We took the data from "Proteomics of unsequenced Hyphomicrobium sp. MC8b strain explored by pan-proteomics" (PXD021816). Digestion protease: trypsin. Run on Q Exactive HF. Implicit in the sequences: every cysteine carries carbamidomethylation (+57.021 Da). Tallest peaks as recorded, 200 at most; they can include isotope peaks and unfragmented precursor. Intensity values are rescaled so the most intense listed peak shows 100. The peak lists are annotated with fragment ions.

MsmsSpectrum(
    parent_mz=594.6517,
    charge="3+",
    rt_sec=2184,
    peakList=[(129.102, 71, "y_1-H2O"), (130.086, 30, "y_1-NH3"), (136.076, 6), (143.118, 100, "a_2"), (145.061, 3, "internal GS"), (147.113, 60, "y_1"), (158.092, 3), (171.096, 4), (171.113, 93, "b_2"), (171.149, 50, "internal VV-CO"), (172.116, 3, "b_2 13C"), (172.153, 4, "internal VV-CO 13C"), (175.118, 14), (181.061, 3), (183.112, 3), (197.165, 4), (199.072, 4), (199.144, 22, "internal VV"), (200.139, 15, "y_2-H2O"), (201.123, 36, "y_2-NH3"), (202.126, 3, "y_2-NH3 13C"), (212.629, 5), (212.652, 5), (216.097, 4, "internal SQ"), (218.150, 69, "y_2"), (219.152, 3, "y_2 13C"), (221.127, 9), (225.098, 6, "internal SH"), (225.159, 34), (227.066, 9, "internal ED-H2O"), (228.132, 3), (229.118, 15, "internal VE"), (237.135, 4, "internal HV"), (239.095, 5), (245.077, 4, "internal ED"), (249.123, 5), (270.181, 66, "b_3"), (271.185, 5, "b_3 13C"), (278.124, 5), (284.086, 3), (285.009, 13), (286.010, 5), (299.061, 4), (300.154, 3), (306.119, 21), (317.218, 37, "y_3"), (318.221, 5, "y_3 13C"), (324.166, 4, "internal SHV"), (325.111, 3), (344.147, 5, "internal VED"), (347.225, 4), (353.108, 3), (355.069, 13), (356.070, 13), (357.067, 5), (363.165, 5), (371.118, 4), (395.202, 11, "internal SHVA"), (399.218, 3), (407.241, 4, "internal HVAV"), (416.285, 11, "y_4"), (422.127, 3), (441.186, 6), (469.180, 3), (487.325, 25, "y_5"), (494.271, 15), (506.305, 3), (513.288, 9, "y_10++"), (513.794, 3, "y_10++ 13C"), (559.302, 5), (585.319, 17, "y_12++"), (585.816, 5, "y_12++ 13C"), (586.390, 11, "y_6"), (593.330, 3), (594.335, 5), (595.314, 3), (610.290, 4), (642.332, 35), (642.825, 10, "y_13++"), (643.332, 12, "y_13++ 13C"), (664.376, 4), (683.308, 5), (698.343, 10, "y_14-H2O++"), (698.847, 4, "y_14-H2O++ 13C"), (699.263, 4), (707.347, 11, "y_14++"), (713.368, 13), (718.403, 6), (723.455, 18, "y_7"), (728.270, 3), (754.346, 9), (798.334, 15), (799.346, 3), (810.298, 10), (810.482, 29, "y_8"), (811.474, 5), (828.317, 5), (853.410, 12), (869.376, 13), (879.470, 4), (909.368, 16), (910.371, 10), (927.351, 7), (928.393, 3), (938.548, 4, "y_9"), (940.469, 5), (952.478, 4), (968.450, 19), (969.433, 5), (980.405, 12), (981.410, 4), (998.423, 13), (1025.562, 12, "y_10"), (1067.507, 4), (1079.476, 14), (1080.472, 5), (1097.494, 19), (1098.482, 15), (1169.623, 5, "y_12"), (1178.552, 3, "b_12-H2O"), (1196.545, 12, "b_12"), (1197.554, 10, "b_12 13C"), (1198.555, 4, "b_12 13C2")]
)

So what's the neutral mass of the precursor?
1780.933 Da = 3 × (m/z − 1.00728).

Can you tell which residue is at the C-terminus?
K, lysine.

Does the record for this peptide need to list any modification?
No, nothing to report.

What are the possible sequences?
{"GLVVEDGSSQSHVAVVAK": "99%"}

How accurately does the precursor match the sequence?
The expected m/z is 594.6513, making the error +0.8 ppm.

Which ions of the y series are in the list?
y1, y2, y3, y4, y5, y6, y7, y8, y9, y10, y12, y13 and y14.